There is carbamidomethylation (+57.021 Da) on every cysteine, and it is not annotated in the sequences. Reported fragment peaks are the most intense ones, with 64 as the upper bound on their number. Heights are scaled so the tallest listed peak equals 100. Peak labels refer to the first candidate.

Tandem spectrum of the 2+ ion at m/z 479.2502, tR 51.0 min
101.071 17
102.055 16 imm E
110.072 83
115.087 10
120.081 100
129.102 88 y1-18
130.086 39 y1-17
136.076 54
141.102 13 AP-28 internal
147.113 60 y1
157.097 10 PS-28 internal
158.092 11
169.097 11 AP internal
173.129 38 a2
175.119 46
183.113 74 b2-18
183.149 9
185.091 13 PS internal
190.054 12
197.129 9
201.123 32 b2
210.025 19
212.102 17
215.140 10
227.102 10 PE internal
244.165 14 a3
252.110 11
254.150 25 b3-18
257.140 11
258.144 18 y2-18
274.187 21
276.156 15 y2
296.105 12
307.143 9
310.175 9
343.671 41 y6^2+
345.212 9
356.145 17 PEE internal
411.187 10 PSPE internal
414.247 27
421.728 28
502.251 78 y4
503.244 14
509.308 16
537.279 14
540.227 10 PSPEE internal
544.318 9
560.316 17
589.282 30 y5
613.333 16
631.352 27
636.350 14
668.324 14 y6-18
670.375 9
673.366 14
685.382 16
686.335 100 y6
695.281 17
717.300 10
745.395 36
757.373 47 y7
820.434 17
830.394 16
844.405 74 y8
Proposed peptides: {"ISAPSPEEK": "99%"}
PTMs: none
Molecular formula: C41H68N10O16
Explained intensity: 53%
Cleavages seen: 7 of 8
Source protein: Cytohesin-3 (CYTH3, O43739)
Position in protein: 361-369
Protein's organism: Homo sapiens
Precursor neutral mass: 956.486 Da
Order not shown by the fragments: P6-E7

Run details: organism=Homo sapiens. The digest was prepared with trypsin. Tandem mass spectra were obtained by HCD.